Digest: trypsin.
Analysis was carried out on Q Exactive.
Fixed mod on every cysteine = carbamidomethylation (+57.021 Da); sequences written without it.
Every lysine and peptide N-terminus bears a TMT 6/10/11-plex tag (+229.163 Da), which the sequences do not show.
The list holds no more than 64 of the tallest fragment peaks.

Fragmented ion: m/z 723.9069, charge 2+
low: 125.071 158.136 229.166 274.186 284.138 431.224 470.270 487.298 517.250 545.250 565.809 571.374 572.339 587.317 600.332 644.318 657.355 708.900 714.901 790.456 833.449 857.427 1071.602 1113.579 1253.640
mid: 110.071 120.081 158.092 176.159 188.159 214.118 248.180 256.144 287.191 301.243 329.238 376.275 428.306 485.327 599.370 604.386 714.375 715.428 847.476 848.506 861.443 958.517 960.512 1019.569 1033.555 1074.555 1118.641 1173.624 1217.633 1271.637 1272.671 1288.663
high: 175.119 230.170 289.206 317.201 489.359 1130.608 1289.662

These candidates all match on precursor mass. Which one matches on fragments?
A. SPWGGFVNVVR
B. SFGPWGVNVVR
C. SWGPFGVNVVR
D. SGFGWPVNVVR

Answer A: SPWGGFVNVVR.

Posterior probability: 99%
Peak assignments: 120.081 imm. F, 158.092 y1-NH3, 175.119 y1, 214.118 internal-VN, 230.170 tag ion, 256.144 internal-PW-CO, 274.186 y2, 284.138 internal-PW, 289.206 a1, 317.201 b1, 470.270 y4-NH3, 487.298 y4, 545.250 internal-PWGGF, 565.809 y10^2, 572.339 a3, 600.332 b3, 644.318 internal-PWGGFV, 657.355 b4, 714.375 b5, 714.901 parent-H2O^2, 790.456 y7, 833.449 a6, 847.476 y8, 861.443 b6, 960.512 b7, 1033.555 y9, 1074.555 b8, 1113.579 y10-NH3, 1130.608 y10, 1173.624 b9